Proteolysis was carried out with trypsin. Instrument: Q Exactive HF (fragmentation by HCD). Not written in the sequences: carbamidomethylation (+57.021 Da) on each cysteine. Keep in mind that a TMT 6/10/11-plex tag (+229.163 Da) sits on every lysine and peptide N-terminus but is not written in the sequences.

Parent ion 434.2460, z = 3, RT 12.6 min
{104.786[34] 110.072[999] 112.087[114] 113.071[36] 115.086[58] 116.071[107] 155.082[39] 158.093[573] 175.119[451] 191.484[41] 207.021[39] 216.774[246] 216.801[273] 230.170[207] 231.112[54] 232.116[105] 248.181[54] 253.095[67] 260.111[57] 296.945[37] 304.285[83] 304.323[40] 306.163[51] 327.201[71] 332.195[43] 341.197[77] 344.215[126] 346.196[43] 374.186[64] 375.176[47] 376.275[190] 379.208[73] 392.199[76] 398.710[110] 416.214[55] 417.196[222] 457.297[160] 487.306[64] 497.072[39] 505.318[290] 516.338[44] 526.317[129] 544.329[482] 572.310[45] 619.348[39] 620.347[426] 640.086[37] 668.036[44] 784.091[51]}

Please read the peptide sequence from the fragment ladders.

The precursor appears at m/z 434.2460 with charge 3+; its neutral mass is 1299.716 Da.

From a start of water plus a proton (19.018), the y ions read from the C-terminal end:
y1 376.275: +357.257 = K(+229.16)
y2 505.318: +129.043 = E
y3 620.347: +115.029 = D
Spacing between the final y ion and MH+: 680.38 = a gap, not read here

Reading from the N-terminal end, the b series starts at a proton (1.007):
b1 344.215: +343.208 = N with the terminal +229.16
b2 457.297: +113.082 = L/I
b3 544.329: +87.032 = S

Across the two ladders, b 544.329 to the complement of y 620.347: 137.05 = H

With a calculated mass of 1299.719 Da, NLSHDEK is the matched peptide. Caveat: nothing in these steps tells L from I.

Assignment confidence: almost certain
Marked peaks: 110.072 [immonium H], 230.170 [intact tag], 253.095 [int. HD], 332.195 [b4-H2O++], 341.197 [b4++], 344.215 [b1], 376.275 [y1], 379.208 [y4++], 398.710 [b5++], 457.297 [b2], 487.306 [y2-H2O], 505.318 [y2], 516.338 [a3], 526.317 [b3-H2O], 544.329 [b3], 620.347 [y3]